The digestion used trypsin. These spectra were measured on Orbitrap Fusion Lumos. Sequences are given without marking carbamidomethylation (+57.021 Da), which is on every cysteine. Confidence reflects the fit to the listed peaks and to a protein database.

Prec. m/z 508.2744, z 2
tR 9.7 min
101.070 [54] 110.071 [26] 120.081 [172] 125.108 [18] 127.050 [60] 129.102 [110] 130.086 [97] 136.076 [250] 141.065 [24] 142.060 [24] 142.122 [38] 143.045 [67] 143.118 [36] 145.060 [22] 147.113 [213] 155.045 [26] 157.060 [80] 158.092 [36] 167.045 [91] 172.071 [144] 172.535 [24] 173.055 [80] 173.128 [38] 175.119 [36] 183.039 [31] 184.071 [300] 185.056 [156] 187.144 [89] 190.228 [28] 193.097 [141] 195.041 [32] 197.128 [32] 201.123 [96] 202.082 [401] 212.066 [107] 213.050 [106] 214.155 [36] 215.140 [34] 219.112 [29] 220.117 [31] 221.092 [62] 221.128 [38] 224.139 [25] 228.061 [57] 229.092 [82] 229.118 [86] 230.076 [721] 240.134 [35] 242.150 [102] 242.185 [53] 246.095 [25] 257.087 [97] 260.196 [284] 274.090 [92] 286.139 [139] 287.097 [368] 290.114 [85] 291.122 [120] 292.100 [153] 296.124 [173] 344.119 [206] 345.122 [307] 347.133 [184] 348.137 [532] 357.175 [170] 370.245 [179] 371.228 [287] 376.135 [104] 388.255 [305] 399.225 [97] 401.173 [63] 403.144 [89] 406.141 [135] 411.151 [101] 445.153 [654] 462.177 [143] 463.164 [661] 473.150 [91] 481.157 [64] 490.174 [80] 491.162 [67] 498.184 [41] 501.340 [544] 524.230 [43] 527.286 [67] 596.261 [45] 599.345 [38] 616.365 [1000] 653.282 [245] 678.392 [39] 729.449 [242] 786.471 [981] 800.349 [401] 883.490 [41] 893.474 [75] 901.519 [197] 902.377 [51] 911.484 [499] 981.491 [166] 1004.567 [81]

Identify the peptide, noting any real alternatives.
NDGLDIQLK 99%

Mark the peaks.
- y1, 147.113
- y2, 260.196
- y3, 388.255
- y4, 501.340
- y5, 616.365
- y6, 729.449
- y7, 786.471
- b2, 230.076
- b3, 287.097
- y1-18, 129.102
- y1-17, 130.086
- y2-18, 242.185
- y3-18, 370.245
- y3-17, 371.228
- y8-18, 883.490
- b2-18, 212.066
- b2-17, 213.050
- b5-17, 498.184
- a2, 202.082
- internal DGL, 286.139
- internal DIQ, 357.175
- internal GLDI, 399.225
- immonium Q, 101.070